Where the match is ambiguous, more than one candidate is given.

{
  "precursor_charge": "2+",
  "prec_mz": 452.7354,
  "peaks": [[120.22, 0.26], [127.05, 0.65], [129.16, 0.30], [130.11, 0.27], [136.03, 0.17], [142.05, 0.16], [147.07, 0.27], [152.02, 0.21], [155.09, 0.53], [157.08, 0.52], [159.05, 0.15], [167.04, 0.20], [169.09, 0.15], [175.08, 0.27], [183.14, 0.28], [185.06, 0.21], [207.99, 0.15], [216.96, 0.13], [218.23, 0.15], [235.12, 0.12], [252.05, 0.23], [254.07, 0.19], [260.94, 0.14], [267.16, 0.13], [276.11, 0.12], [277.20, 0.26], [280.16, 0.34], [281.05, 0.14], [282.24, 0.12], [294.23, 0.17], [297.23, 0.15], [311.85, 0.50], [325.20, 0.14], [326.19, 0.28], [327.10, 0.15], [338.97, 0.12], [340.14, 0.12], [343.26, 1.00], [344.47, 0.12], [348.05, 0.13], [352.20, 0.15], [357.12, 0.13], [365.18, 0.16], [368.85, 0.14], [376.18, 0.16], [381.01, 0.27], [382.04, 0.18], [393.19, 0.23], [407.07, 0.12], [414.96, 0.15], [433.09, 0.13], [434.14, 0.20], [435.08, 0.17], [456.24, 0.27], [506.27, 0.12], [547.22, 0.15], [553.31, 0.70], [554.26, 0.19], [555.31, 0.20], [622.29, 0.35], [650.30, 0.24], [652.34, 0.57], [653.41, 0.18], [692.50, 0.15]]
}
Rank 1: ALS[+79.9663]PLPAR (0.99)
Mods: phosphorylation on S3
Molecular formula: C37H66N11O13P
Calculated mass: 903.4579 Da
Intensity explained: 32%
Cleavages seen: 5 of 7
Protein match: Pleckstrin homology-like domain family B member 1 (Phldb1, Q6PDH0)
Position in protein: 470-477
Neutral mass: 903.456 Da
Order not fixed by the main ion series: A1-L2, P6-A7
Assignments:
175.08: y1
343.26: y3
456.24: y4
553.31: y5
185.06: b2
325.20: y3-H2O
326.19: y3-NH3
622.29: y6-H3PO4
311.85: y6-H3PO4^2
167.04: b2-H2O
254.07: b3-H3PO4
157.08: a2 or y1-H2O
554.26: y5 13C

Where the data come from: Species of origin: Mus musculus. The study asks how the cytoskeletal protein betaIV-spectrin regulates sprouting angiogenesis and VEGF receptor 2 signaling. Proteomes and phosphoproteomes of control and betaIV-spectrin knockdown (shRNA) mouse embryonic endothelial cells were compared by label-free LC-MS/MS. Sample details: material: endothelial cells; extract: phosphopeptide enrichment, Fe-NTA. Source instrument: Orbitrap Fusion Lumos. Fragment m/z values are accurate only to about 0.5.